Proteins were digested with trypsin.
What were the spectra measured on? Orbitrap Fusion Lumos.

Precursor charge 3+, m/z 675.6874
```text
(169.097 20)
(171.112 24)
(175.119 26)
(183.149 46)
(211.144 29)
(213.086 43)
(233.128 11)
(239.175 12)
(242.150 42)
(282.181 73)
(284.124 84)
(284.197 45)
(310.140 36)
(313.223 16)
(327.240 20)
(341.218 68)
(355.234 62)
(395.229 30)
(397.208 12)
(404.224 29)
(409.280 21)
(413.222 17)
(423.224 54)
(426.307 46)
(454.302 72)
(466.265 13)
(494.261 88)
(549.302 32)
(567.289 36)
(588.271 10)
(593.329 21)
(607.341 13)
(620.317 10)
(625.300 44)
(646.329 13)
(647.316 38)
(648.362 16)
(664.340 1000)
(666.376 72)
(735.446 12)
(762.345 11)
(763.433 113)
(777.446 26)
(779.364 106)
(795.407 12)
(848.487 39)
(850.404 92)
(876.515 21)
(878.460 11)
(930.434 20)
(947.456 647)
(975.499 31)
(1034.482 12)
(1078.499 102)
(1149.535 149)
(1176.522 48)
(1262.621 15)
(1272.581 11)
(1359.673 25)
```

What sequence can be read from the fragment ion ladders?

Converting the precursor at m/z 675.6874 (3+) to neutral mass gives 2024.040 Da.

Reading from the C-terminal end, the y series starts at water plus a proton (19.018):
y1 175.119: +156.101 = R
y3 404.224: +229.105 = possibly Q + T
y4 567.289: +163.065 = Y
y5 664.340: +97.051 = P
y6 779.364: +115.024 = D
y7 850.404: +71.040 = A
y8 947.456: +97.052 = P
y9 1078.499: +131.043 = M
y10 1149.535: +71.036 = A
y11 1262.621: +113.086 = L/I
y12 1359.673: +97.052 = P
Subtracting the last y ion from MH+: 665.37 = residues left unassigned

b series, N-terminal residue first, counted from a proton (1.007):
b2 171.112: +170.105 = possibly A + V, or G + L/I
b3 284.197: +113.085 = L/I
b4 355.234: +71.037 = A
b5 454.302: +99.068 = V
b7 666.376: +212.074 = possibly D + P
b8 763.433: +97.057 = P
b9 876.515: +113.082 = L/I

Reading, N- to C-terminus: [170.105 Da]LAV[212.074 Da]PLAMPADPY[229.105 Da]R (unresolved stretches are given as masses). I and L are not distinguished.

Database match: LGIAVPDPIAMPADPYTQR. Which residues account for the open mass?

LG accounts for the 170.105 gap (calc. 170.106).
PD accounts for the 212.074 gap (calc. 212.080).
TQ accounts for the 229.105 gap (calc. 229.106).
Its calculated mass is 2024.040 Da, and the precursor gives 2024.040.

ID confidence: 99%
Fragment ions: 169.097 int PA, 171.112 b2+, 175.119 y1+, 183.149 int PI-CO, 211.144 int PI, 213.086 int PD, 242.150 int GIA, 282.181 int PIA, 284.124 int PAD, 284.197 b3+, 310.140 int PDP, 327.240 a4+, 341.218 int GIAV, 355.234 b4+, 397.208 int DPIA, 404.224 y3+, 413.222 int PIAM, 423.224 int PDPI, 426.307 a5+, 454.302 b5+, 494.261 int PDPIA, 567.289 y4+, 625.300 int PDPIAM, 646.329 y5-H2O+, 647.316 y5-NH3+, 664.340 y5+, 666.376 b7+, 762.345 y6-NH3+, 763.433 b8+, 779.364 y6+, 850.404 y7+, 876.515 b9+, 930.434 y8-NH3+, 947.456 y8+, 1078.499 y9+, 1149.535 y10+, 1262.621 y11+, 1359.673 y12+